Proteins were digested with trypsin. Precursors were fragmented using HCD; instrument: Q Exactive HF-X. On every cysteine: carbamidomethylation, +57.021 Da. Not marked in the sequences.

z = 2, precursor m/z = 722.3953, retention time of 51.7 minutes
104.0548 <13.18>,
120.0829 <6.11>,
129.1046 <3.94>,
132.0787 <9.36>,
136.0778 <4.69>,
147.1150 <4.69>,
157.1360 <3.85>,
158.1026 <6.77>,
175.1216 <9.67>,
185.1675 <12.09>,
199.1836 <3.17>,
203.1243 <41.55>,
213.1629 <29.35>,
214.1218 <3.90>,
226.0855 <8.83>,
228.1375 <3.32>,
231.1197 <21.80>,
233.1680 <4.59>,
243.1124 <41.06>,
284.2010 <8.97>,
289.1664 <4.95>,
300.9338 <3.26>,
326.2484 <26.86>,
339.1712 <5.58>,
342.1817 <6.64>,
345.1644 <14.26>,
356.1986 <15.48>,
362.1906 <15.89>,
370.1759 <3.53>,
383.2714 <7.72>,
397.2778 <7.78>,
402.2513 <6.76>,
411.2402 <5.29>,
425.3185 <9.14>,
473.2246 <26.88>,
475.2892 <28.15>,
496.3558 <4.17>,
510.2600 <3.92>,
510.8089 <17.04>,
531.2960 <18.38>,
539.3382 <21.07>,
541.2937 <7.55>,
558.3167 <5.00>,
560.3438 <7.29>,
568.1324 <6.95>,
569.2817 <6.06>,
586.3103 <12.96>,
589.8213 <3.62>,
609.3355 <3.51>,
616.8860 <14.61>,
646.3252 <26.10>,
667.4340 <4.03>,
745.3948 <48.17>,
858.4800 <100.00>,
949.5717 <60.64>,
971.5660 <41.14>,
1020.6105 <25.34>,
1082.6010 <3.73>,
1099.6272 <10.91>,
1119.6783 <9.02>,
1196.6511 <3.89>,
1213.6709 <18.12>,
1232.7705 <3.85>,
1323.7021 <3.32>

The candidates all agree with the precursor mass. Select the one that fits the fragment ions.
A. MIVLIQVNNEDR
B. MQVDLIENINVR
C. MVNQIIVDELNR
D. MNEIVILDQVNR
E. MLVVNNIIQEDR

Which one? C, MVNQIIVDELNR.

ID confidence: secure
Fragment annotation: 104.0548 [Imm-M], 175.1216 [y1], 185.1675 [IV-CO internal], 203.1243 [a2], 213.1629 [IV internal], 214.1218 [VN internal], 228.1375 [LN internal], 231.1197 [b2], 243.1124 [NQ internal], 289.1664 [y2], 326.2484 [IIV internal], 342.1817 [VNQ internal], 345.1644 [b3], 356.1986 [NQI internal], 402.2513 [y3], 473.2246 [b4], 531.2960 [y4], 558.3167 [a5], 569.2817 [b5-NH3], 586.3103 [b5], 646.3252 [y5], 745.3948 [y6], 858.4800 [y7], 971.5660 [y8], 1082.6010 [y9-NH3], 1099.6272 [y9], 1196.6511 [y10-NH3], 1213.6709 [y10]